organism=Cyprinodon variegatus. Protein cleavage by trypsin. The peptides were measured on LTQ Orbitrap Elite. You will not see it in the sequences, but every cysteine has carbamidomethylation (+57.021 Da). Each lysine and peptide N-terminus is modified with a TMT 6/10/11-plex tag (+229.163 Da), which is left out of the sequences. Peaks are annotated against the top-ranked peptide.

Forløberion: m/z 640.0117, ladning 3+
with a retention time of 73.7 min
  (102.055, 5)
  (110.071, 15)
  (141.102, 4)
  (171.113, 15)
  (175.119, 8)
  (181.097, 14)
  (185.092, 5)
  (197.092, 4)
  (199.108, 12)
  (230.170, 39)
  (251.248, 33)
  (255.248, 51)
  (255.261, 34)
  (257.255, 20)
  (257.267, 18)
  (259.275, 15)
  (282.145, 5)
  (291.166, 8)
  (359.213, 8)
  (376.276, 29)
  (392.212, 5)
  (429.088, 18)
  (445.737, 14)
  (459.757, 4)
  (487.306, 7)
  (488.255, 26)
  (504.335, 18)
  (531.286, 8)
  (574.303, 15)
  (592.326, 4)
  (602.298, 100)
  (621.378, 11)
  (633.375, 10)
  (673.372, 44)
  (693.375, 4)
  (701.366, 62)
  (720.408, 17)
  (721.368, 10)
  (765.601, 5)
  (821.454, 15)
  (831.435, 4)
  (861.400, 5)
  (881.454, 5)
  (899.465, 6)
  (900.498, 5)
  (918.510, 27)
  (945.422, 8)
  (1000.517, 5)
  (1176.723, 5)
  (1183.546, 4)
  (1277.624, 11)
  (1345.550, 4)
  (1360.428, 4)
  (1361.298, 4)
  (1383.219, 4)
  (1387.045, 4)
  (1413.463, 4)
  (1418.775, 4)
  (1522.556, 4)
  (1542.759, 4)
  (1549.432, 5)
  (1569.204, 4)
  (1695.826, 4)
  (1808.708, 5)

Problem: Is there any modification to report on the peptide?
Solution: No.

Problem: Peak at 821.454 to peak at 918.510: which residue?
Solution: The peaks are 97.056 apart, matching proline (P) with residue mass 97.053.

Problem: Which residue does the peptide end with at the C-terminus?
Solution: Residue: lysine (K).

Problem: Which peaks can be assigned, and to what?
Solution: imm E at 102.055 | internal PT-CO at 171.113 | internal PT-H2O at 181.097 | internal PT at 199.108 | intact tag at 230.170 | b1 at 359.213 | y1 at 376.276 | y6 2+ at 459.757 | y2-NH3 at 487.306 | b2 at 488.255 | y2 at 504.335 | a3 at 574.303 | b3 at 602.298 | y3 at 633.375 | a4 at 673.372 | b4 at 701.366 | y4 at 720.408 | y5 at 821.454 | b6-H2O at 881.454 | b6 at 899.465 | y6-H2O at 900.498 | y6 at 918.510 | b7 at 1000.517 | b12 at 1542.759

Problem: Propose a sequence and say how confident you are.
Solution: EENVPTTPTSEQK
Match confidence: 99%

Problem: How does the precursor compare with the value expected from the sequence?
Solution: Theory gives m/z 640.0105; the error is then +1.9 ppm.

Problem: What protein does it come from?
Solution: DNA-(apurinic or apyrimidinic site) lyase (A0A3Q2DY75), residues 215 to 227.

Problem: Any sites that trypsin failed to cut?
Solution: None were missed.

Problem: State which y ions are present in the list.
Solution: y1, y2, y3, y4, y5 and y6.